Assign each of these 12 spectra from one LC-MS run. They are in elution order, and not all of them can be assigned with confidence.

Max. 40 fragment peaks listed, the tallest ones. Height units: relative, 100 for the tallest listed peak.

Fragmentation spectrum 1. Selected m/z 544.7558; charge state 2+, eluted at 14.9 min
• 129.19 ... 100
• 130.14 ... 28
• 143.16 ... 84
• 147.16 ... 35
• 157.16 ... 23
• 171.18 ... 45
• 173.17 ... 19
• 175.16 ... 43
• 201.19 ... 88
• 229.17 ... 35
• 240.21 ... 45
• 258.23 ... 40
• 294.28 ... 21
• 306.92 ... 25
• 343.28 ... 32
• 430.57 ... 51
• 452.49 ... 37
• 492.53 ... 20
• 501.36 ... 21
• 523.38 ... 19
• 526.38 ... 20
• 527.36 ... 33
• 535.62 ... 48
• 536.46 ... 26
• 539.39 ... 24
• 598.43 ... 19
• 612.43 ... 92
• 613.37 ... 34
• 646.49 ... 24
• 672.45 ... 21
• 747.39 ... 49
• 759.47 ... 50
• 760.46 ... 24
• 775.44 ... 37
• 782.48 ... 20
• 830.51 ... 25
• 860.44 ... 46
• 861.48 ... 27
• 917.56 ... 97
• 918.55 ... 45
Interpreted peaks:
m/z 147.16: y1
m/z 306.92: y2
m/z 523.38: y4
m/z 747.39: y6
m/z 860.44: y7
m/z 229.17: b2
m/z 782.48: b7
m/z 129.19: y1-H2O
m/z 201.19: a2
m/z 535.62: p-H2O²⁺
m/z 861.48: y7 M+1
Top candidate: DILSHESC(+57.02)K
Match confidence: confident, 99%
Next best: nothing close
Modified residues: carbamidomethylation on C8
Calculated monoisotopic mass: 1087.4968 Da
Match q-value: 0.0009

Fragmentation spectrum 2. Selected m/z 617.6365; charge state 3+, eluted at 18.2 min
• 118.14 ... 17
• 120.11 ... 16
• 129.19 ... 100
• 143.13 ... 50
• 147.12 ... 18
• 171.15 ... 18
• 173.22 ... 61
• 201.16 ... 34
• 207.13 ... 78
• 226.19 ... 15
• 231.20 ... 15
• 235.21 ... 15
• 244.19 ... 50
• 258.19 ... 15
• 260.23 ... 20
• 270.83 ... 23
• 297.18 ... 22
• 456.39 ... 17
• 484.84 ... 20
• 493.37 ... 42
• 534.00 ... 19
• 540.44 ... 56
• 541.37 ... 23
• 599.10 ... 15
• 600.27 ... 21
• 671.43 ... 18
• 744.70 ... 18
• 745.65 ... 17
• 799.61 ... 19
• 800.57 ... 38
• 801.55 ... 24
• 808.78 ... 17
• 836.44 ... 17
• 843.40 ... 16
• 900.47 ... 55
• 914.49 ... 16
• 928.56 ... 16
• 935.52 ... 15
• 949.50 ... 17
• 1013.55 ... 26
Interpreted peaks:
m/z 147.12: y1
m/z 244.19: y2
m/z 540.44: y5
m/z 270.83: y5²⁺
m/z 744.70: y13²⁺
m/z 808.78: y14²⁺
m/z 235.21: b2
m/z 129.19: y1-H2O
m/z 226.19: y2-H2O
m/z 671.43: y12-H2O²⁺
m/z 207.13: a2
m/z 120.11: Imm-F
m/z 541.37: y5 M+1
Top candidate: SFQEDSKC(+57.02)SLEPAKPK
Match confidence: fairly confident, 90%
Next best: nothing close
Modified residues: carbamidomethylation on C8
Calculated monoisotopic mass: 1849.8880 Da
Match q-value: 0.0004

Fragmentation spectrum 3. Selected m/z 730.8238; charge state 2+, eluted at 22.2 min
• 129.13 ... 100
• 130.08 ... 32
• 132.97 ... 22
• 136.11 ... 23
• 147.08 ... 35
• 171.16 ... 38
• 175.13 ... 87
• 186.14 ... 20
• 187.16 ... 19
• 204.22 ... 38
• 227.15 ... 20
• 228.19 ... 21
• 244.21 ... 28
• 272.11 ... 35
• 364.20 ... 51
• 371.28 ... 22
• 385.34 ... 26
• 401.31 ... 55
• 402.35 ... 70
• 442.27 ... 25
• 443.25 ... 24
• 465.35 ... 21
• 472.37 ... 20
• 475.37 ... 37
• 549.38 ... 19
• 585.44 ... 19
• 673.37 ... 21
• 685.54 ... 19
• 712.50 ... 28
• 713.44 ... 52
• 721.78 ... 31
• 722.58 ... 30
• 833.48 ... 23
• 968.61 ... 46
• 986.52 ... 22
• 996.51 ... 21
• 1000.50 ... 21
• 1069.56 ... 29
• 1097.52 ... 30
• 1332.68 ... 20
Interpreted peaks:
m/z 147.08: y1
m/z 204.22: y2
m/z 364.20: y3
m/z 465.35: y4
m/z 986.52: y8
m/z 475.37: b4
m/z 673.37: b6
m/z 833.48: b7
m/z 996.51: b8
m/z 1097.52: b9
m/z 549.38: b9²⁺
m/z 129.13: y1-H2O
m/z 1069.56: a9
m/z 186.14: a2 or y2-H2O
m/z 721.78: p-H2O²⁺
m/z 136.11: Imm-Y
Top candidate: GRFNPTC(+57.02)YTC(+57.02)GK
Match confidence: confident, 99%
Next best: nothing close
Modified residues: carbamidomethylation on C7 and carbamidomethylation on C10
Calculated monoisotopic mass: 1459.6337 Da
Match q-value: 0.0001

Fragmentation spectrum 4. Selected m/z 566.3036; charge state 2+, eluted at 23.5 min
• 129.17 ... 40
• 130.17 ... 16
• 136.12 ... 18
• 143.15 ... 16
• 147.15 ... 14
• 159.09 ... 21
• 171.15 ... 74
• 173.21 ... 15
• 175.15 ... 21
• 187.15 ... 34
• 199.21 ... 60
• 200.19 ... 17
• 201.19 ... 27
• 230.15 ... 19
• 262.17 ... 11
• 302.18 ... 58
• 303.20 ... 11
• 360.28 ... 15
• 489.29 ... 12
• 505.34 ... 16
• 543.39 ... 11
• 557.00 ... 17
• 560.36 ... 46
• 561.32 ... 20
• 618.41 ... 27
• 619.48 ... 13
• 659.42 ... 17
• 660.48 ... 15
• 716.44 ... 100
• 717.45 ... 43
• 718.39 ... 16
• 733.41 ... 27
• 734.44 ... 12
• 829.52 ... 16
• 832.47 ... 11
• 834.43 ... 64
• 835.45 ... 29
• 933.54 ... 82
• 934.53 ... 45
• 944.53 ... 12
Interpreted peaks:
m/z 175.15: y1
m/z 262.17: y2
m/z 505.34: y4
m/z 618.41: y5
m/z 733.41: y6
m/z 834.43: y7
m/z 933.54: y8
m/z 199.21: b2
m/z 171.15: a2
m/z 619.48: y5 M+1
m/z 734.44: y6 M+1
m/z 835.45: y7 M+1
m/z 934.53: y8 M+1
Top candidate: VVVTDINESR
Match confidence: confident, 99%
Next best: nothing close
Modified residues: none
Calculated monoisotopic mass: 1130.5932 Da
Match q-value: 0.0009

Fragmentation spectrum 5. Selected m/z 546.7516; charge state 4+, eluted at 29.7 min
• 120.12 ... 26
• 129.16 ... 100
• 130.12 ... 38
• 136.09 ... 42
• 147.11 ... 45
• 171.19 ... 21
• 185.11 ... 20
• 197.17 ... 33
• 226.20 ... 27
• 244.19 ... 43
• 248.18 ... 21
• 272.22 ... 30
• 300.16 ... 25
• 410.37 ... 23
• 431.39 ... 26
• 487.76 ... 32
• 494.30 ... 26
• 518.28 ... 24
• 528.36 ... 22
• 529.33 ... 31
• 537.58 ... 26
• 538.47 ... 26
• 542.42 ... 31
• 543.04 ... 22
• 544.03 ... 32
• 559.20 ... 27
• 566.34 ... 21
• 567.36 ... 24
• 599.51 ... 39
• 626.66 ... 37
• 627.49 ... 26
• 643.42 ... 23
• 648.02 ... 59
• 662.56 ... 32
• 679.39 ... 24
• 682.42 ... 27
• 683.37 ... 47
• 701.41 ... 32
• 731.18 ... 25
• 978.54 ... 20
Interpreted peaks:
m/z 147.11: y1
m/z 248.18: y2
m/z 567.36: y5
m/z 682.42: y6
m/z 410.37: y7²⁺
m/z 662.56: y11²⁺
m/z 731.18: y12²⁺
m/z 487.76: y12³⁺
m/z 648.02: y16³⁺
m/z 244.19: b2
m/z 431.39: b7²⁺
m/z 683.37: b11²⁺
m/z 559.20: b14³⁺
m/z 129.16: y1-H2O
m/z 226.20: b2-H2O
m/z 542.42: p-H2O⁴⁺
m/z 120.12: Imm-F
m/z 136.09: Imm-Y
Top candidate: DKTDTYHVEFEHDGVYTK
Match confidence: confident, 99%
Next best: nothing close
Modified residues: none
Calculated monoisotopic mass: 2182.9807 Da
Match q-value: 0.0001

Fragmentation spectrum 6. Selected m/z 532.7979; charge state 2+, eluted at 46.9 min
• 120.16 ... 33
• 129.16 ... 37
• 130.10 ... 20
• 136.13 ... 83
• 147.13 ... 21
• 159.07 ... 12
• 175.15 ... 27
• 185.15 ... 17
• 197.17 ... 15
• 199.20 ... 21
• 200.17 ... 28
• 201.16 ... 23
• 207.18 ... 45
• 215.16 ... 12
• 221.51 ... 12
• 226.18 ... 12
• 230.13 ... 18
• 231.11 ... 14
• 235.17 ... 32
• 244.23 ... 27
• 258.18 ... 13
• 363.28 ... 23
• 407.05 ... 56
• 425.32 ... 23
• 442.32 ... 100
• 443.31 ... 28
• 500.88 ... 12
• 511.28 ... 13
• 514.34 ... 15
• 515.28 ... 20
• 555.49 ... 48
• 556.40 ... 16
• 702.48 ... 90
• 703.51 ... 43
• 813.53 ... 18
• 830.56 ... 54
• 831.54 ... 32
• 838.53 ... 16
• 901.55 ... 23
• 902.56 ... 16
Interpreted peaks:
m/z 175.15: y1
m/z 442.32: y4
m/z 555.49: y5
m/z 702.48: y6
m/z 830.56: y7
m/z 901.55: y8
m/z 235.17: b2
m/z 363.28: b3
m/z 425.32: y4-NH3
m/z 813.53: y7-NH3
m/z 207.18: a2
m/z 120.16: Imm-F
m/z 443.31: y4 M+1
m/z 556.40: y5 M+1
m/z 703.51: y6 M+1
m/z 831.54: y7 M+1
m/z 902.56: y8 M+1
Top candidate: YAQFLPGIR
Match confidence: confident, 99%
Next best: nothing close
Modified residues: none
Calculated monoisotopic mass: 1063.5815 Da
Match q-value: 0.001

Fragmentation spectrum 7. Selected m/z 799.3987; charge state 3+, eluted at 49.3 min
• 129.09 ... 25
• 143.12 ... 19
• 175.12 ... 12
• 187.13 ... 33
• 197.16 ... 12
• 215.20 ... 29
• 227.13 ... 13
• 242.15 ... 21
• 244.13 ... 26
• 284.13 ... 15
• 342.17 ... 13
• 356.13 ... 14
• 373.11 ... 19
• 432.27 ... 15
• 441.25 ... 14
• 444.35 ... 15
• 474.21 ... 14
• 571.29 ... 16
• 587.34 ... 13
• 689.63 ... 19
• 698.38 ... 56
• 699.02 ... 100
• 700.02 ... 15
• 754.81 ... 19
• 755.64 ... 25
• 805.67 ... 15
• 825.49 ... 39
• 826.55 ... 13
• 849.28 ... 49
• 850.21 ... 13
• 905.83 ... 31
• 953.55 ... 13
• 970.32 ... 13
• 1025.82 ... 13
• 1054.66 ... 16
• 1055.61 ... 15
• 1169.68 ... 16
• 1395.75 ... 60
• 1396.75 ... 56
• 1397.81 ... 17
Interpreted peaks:
m/z 175.12: y1
m/z 432.27: y4
m/z 825.49: y7
m/z 953.55: y8
m/z 1054.66: y9
m/z 1169.68: y10
m/z 1395.75: y12
m/z 698.38: y12²⁺
m/z 754.81: y13²⁺
m/z 805.67: y14²⁺
m/z 849.28: y15²⁺
m/z 905.83: y16²⁺
m/z 970.32: y17²⁺
m/z 215.20: b2
m/z 587.34: b5
m/z 197.16: b2-H2O
m/z 441.25: b4-NH3
m/z 187.13: a2
m/z 826.55: y7 M+1
m/z 1396.75: y12 M+1
Top candidate: LTDQEISTLPEDTKTYESIGR
Match confidence: confident, 99%
Next best: nothing close
Modified residues: none
Calculated monoisotopic mass: 2395.1755 Da
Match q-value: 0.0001

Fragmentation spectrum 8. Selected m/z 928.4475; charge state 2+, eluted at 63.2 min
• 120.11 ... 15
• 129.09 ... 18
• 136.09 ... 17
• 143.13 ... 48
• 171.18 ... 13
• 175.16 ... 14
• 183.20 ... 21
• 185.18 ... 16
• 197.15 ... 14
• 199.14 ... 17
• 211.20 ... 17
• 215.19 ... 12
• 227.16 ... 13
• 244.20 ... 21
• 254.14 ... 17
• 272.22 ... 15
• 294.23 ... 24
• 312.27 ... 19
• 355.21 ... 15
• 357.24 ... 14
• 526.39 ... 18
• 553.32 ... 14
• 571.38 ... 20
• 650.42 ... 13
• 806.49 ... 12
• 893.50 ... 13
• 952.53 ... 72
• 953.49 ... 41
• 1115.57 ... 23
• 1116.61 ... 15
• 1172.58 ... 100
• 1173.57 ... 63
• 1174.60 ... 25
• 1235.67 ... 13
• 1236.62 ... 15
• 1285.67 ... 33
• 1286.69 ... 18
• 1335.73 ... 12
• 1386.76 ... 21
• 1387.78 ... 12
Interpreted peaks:
m/z 175.16: y1
m/z 526.39: y4
m/z 952.53: y8
m/z 1115.57: y9
m/z 1172.58: y10
m/z 1285.67: y11
m/z 1386.76: y12
m/z 357.24: b4
m/z 571.38: b6
m/z 1387.78: b14
m/z 553.32: b6-H2O
m/z 136.09: Imm-Y
m/z 953.49: y8 M+1
m/z 1116.61: y9 M+1
m/z 1173.57: y10 M+1
m/z 1286.69: y11 M+1
Top candidate: SGDPLTIGYPSIEGMYR
Match confidence: confident, 99%
Next best: nothing close
Modified residues: none
Calculated monoisotopic mass: 1854.8822 Da
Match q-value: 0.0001

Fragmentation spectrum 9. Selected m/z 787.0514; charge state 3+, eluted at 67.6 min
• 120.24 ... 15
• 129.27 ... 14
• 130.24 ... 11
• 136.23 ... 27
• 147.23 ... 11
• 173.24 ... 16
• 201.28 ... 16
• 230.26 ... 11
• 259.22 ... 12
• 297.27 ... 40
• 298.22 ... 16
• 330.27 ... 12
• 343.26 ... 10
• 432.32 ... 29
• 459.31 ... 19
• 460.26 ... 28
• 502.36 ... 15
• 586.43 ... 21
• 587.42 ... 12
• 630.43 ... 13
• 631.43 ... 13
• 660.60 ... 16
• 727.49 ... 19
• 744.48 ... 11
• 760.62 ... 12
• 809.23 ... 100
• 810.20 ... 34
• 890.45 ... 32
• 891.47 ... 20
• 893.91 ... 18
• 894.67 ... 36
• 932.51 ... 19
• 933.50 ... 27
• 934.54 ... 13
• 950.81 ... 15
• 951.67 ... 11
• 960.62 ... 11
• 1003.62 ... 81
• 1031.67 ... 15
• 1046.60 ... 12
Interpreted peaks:
m/z 890.45: y6
m/z 660.60: y10²⁺
m/z 760.62: y12²⁺
m/z 809.23: y13²⁺
m/z 893.91: y15²⁺
m/z 950.81: y16²⁺
m/z 297.27: b3
m/z 460.26: b4
m/z 630.43: b6
m/z 432.32: a4
m/z 120.24: Imm-F
m/z 136.23: Imm-Y
m/z 891.47: y6 M+1
Top candidate: (-17.03)-QANYLGLPAEGPFKPEYYRY
Match confidence: fairly confident, 90%
Next best: nothing close
Modified residues: cyclisation to pyroglutamate on the N-terminus
Calculated monoisotopic mass: 2358.1321 Da
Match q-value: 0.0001

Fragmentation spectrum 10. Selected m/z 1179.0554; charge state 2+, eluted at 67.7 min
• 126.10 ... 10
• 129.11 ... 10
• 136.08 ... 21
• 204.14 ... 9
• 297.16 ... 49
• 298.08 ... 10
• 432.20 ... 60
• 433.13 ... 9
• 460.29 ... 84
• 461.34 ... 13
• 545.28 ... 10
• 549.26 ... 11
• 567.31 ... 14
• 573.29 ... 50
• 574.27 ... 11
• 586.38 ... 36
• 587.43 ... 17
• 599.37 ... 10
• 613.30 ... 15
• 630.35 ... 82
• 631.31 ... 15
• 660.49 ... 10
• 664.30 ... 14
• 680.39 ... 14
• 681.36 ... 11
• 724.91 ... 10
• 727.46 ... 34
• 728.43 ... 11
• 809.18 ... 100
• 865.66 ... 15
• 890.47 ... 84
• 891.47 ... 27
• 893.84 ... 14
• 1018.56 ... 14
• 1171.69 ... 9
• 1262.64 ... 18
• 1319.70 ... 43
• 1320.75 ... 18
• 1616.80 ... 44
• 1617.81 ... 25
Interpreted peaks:
m/z 586.38: y5
m/z 567.31: b5
m/z 680.39: b6
m/z 129.11: y1-H2O
m/z 549.26: b5-H2O
m/z 587.43: y5 M+1
Top candidate: DNISHIMQTSLDEATDPWGVK
Match confidence: tentative, 60%
Next best: nothing close

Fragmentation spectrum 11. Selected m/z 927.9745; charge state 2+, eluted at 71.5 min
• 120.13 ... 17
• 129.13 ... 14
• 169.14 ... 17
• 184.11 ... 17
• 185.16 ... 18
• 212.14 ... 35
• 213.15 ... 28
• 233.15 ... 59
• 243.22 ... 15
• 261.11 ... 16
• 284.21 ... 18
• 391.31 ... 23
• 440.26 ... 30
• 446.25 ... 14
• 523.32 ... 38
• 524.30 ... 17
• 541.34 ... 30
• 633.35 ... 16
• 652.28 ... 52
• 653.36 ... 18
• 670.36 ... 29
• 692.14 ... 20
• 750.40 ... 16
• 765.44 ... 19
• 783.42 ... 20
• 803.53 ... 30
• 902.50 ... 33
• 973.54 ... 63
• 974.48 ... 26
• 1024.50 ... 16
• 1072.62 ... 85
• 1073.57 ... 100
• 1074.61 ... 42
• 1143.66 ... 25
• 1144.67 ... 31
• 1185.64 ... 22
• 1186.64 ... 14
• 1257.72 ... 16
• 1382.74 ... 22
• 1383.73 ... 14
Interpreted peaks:
m/z 446.25: y4
m/z 803.53: y7
m/z 902.50: y8
m/z 973.54: y9
m/z 1072.62: y10
m/z 1185.64: y11
m/z 440.26: b4
m/z 541.34: b5
m/z 670.36: b6
m/z 783.42: b7
m/z 129.13: y1-H2O
m/z 523.32: b5-H2O
m/z 652.28: b6-H2O
m/z 765.44: b7-H2O
m/z 284.21: a3
m/z 974.48: y9 M+1
m/z 1186.64: y11 M+1
Top candidate: (-17.03)-QSLQTELVAVNNELADK
Match confidence: confident, 99%
Next best: nothing close
Modified residues: cyclisation to pyroglutamate on the N-terminus
Calculated monoisotopic mass: 1853.9371 Da
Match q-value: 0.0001

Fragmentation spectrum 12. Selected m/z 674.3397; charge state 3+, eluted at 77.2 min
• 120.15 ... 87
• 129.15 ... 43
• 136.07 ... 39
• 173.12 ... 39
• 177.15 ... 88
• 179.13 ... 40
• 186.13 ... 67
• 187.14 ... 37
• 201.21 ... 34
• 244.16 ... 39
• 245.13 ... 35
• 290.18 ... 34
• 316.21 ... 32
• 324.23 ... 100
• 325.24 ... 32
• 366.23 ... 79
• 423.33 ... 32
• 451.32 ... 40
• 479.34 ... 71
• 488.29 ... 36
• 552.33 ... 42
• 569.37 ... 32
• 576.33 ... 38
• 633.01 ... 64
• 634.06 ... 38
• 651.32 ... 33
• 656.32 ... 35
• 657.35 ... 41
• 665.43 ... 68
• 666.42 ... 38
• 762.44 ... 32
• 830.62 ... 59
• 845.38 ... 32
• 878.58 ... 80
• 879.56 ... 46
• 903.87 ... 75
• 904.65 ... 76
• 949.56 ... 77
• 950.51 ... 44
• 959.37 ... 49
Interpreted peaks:
m/z 423.33: y3
m/z 552.33: y4
m/z 665.43: y5
m/z 878.58: y7
m/z 949.56: y8
m/z 173.12: b2
m/z 244.16: b3
m/z 488.29: b5
m/z 845.38: b8
m/z 959.37: b9
m/z 129.15: y1-H2O
m/z 136.07: Imm-Y
m/z 666.42: y5 M+1
m/z 879.56: y7 M+1
m/z 950.51: y8 M+1
Top candidate: ATADEVEENLANVLELYK
Match confidence: confident, 99%
Next best: nothing close
Modified residues: none
Calculated monoisotopic mass: 2020.0001 Da
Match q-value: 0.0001

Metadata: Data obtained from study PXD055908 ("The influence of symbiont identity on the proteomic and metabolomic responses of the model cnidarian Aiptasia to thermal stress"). The sample is from Exaiptasia diaphana. The study asks how the identity of the dinoflagellate symbiont (native Breviolum minutum versus non-native Symbiodinium microadriaticum or Durusdinium trenchii) shapes the host proteome and metabolome response of the anemone Aiptasia to heat stress. Inoculated anemones were kept at control temperature or ramped to 32 °C, with 5 replicate jars per symbiont and temperature, and the host fraction was analysed. Host fraction separated from symbionts by centrifugation, freeze-dried; proteins from metabolite-extraction pellet by filter-aided prep (SDC, reduction, alkylation, trypsin), C18 desalting; nanoLC C18 gradient, Orbitrap Fusion Lumos DDA top-20 HCD, ion-trap MS2. Experimental condition: material: host tissue fraction (symbionts removed). The enzyme used for digestion was trypsin. Instrument: Orbitrap Fusion Lumos (fragmentation by HCD). Fragment m/z values are accurate only to about 0.5.